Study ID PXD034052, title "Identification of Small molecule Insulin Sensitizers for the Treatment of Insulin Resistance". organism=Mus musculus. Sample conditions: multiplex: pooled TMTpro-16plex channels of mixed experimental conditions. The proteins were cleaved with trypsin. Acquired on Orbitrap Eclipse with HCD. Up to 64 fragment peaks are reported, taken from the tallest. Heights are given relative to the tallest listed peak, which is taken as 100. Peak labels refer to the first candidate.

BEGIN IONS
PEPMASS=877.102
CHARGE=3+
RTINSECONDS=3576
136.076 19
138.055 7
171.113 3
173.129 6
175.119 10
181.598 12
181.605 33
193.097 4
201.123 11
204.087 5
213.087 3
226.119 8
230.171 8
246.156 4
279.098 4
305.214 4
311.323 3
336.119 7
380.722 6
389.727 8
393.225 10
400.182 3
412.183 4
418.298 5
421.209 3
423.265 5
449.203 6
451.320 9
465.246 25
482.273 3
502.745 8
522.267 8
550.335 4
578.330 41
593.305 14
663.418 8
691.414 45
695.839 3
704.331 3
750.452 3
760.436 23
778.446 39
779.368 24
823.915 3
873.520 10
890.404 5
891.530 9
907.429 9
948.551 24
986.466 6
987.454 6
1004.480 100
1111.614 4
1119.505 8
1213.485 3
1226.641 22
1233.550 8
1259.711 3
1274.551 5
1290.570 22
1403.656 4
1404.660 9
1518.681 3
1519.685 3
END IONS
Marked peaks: 175.119 = y1 +R; 246.156 = y2 +A; 393.225 = y3 +F; 522.267 = y4 +E; 593.305 = y5 +A; 779.368 = y7 +GE; 907.429 = y8 +Q; 1004.480 = y9 +P; 502.745 = y9^2; 1119.505 = y10 +D; 1233.550 = y11 +N; 1290.570 = y12 +G; 1403.656 = y13 +I; 1518.681 = y14 +D; 465.246 = b1 +(tmtpro)-C(cam); 578.330 = b2 +L; 691.414 = b3 +I; 778.446 = b4 +S; 891.530 = b5 +L; 948.551 = b6 +G; 1111.614 = b7 +Y; 1226.641 = b8 +D; 704.331 = y6-18; 890.404 = y8-17; 986.466 = y9-18; 987.454 = y9-17; 760.436 = b4-18; 873.520 = b5-18; 550.335 = a2; 663.418 = a3; 750.452 = a4; 171.113 = internal LG; 173.129 = internal IS-28; 201.123 = internal IS; 213.087 = internal DP; 226.119 = internal PQ; 279.098 = internal YD; 336.119 = internal GYD; 400.182 = internal DIGN; 412.183 = internal PQGE; 421.209 = internal SLGY; 449.203 = internal LGYD; 136.076 = Imm-Y; 305.214 = intact tag; 1519.685 = y14 13C
Candidate: (tmtpro)-C(cam)LISLGYDIGNDPQGEAEFAR [99%]
Calculated mass: 2628.2815 Da; Bonds covered: 19 of 20; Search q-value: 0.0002; Protein match: Alpha-actinin-1 (Actn1, Q7TPR4); Protein's organism: Mus musculus; Residues whose order the peaks leave open: G15-E16